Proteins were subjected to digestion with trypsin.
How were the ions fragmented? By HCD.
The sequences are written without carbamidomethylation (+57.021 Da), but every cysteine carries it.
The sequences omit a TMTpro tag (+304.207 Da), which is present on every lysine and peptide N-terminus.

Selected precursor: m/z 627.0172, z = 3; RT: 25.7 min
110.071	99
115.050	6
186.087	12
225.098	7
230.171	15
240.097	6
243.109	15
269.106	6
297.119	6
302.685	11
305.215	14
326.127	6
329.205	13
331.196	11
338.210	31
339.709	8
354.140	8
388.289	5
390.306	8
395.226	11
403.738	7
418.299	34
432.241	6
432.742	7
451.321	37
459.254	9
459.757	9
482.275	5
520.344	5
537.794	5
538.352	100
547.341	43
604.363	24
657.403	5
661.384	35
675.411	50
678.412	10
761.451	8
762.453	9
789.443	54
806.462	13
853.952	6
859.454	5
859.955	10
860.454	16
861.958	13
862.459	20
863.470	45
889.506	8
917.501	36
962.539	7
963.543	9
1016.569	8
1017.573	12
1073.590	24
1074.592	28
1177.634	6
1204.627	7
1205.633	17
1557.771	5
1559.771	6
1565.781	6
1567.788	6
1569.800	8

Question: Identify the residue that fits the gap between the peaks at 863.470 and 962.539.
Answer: A difference of 99.069 is observed; it matches valine (V), residue mass 99.068.

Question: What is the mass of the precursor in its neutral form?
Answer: The neutral mass is 1878.030 Da, from (m/z − 1.00728) × 3.

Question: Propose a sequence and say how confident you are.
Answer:
1. LEGGQQVGMHSK (99%)

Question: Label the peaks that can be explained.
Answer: 110.071 Imm-H, 115.050 GG internal, 186.087 GQ internal, 225.098 HS internal, 243.109 GGQ internal, 269.106 MH internal, 305.215 cleaved tag, 326.127 GMH internal, 329.205 y3-H2O^2, 338.210 y3^2, 390.306 a1, 418.299 b1, 432.241 y5^2, 451.321 y1, 520.344 y2-H2O, 538.352 y2, 547.341 b2, 604.363 b3, 657.403 y3-H2O, 661.384 b4, 675.411 y3, 761.451 a5, 789.443 b5, 863.470 y5, 889.506 a6, 917.501 b6, 962.539 y6, 1016.569 b7, 1073.590 b8, 1074.592 b8+i, 1204.627 b9

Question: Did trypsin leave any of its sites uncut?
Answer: Count: 0.

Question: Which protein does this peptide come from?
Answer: Serine/threonine-protein kinase Nek9 (NEK9, Q8TD19), residues 934 to 945.

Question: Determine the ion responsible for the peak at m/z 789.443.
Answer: mz=789.443; ion=b5; description=the first 5 residues (LEGGQ), charge 1+